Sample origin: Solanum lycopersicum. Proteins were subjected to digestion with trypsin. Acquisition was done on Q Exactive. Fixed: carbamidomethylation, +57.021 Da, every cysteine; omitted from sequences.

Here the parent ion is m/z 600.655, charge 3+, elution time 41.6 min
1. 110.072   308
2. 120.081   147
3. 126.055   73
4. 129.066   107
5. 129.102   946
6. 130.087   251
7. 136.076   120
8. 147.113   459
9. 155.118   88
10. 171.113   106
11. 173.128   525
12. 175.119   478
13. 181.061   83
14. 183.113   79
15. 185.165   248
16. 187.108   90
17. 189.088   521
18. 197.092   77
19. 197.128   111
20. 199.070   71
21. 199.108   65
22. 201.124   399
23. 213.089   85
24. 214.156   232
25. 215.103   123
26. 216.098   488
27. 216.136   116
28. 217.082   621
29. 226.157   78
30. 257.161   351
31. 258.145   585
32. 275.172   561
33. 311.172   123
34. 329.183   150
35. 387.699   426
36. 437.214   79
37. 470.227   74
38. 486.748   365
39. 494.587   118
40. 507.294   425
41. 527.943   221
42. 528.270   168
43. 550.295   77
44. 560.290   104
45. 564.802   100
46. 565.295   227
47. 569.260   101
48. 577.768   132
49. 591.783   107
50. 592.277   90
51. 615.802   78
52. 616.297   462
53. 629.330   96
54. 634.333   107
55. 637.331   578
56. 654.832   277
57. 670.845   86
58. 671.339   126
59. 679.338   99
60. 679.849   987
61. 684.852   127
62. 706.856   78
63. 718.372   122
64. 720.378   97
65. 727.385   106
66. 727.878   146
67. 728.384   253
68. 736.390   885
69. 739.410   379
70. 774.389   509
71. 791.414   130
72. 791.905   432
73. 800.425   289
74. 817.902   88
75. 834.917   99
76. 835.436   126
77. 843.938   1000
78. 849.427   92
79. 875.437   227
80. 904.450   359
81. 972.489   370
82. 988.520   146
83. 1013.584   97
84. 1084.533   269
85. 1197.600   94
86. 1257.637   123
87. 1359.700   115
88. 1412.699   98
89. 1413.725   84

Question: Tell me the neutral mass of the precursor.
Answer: The value is 1798.943 Da, the product of (m/z − 1.00728) and 3.

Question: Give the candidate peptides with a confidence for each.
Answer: LSQLTEDLRKPEDQK
Certainty: near certain, 99%
Other contenders: none close

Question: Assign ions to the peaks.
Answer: 129.102: y1-H2O, 130.087: y1-NH3, 147.113: y1, 173.128: a2, 183.113: b2-H2O, 201.124: b2, 216.098: internal SQ, 226.157: internal KP, 257.161: y2-H2O, 258.145: y2-NH3, 275.172: y2, 311.172: b3-H2O, 329.183: b3, 470.227: internal KPED, 507.294: y8 2+, 564.802: y9 2+, 616.297: y5, 629.330: y10 2+, 670.845: y11-H2O 2+, 671.339: y11-NH3 2+, 679.849: y11 2+, 727.385: y12-H2O 2+, 727.878: y12-NH3 2+, 728.384: y12-NH3 2+ M+1, 736.390: y12 2+, 791.414: y13-H2O 2+, 791.905: y13-NH3 2+, 800.425: y13 2+, 835.436: y14-NH3 2+, 843.938: y14 2+, 1013.584: y8, 1257.637: y10

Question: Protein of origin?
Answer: Glycosyltransferase (GAME1, A0A3Q7H9C9), residues 186 to 200.

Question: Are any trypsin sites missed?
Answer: 1, located after R9.